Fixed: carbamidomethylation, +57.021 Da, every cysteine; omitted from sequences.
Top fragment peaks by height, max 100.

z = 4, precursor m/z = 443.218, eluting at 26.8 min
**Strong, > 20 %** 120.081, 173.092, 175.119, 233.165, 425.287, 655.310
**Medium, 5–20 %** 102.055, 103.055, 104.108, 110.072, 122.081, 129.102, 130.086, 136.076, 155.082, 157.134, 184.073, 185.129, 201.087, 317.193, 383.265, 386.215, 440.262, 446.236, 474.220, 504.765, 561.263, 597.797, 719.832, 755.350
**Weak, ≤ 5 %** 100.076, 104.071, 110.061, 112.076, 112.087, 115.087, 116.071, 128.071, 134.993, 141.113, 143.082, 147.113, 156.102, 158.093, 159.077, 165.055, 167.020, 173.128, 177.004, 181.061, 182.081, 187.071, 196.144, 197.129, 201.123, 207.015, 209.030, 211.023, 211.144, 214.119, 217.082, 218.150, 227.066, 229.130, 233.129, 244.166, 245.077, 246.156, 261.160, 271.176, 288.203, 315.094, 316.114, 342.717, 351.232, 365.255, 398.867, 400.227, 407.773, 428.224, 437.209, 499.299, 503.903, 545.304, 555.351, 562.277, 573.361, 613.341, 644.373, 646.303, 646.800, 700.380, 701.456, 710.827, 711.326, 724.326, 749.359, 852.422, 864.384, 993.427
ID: FIAEDADRKYDEAAR
Probability correct: 99%
PTMs: none; Formula: C76H116N22O27; Calculated mass: 1768.8380 Da; Explained intensity: 59%; Bonds covered: 13 of 14; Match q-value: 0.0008; Observed mass: 1768.843 Da; Stretches of unproven order: F1-I2
Explained peaks: 175.12 (y(1) +R); 246.16 (y(2) +A); 317.19 (y(3) +A); 446.24 (y(4) +E); 561.26 (y(5) +D); 724.33 (y(6) +Y); 852.42 (y(7) +K); 504.77 (y(8)^2 +R); 562.28 (y(9)^2 +D); 597.80 (y(10)^2 +A); 398.87 (y(10)^3); 655.31 (y(11)^2 +D); 437.21 (y(11)^3); 719.83 (y(12)^2 +E); 755.35 (y(13)^2 +A); 503.90 (y(13)^3); 261.16 (b(2) +FI); 158.09 (y(1)-17); 229.13 (y(2)-17); 428.22 (y(4)-18); 646.30 (y(11)-18^2); 646.80 (y(11)-17^2); 710.83 (y(12)-18^2); 711.33 (y(12)-17^2); 233.17 (a(2)); 115.09 (int. AA-28); 143.08 (int. AA); 157.13 (int. IA-28); 159.08 (int. DA-28); 173.09 (int. AE-28); 185.13 (int. IA); 187.07 (int. DA); 201.09 (int. AE); 217.08 (int. ED-28); 227.07 (int. ED-18); 245.08 (int. ED); 316.11 (int. AED); 102.06 (Imm-E); 112.09 (Imm-R-17); 120.08 (Imm-F); 136.08 (Imm-Y)

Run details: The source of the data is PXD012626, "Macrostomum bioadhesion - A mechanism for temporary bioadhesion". Sample organism: Macrostomum lignano. Sample details: strain: DV1. The proteins underwent trypsin digestion. The instrument in this experiment was Q Exactive; ions were fragmented by HCD.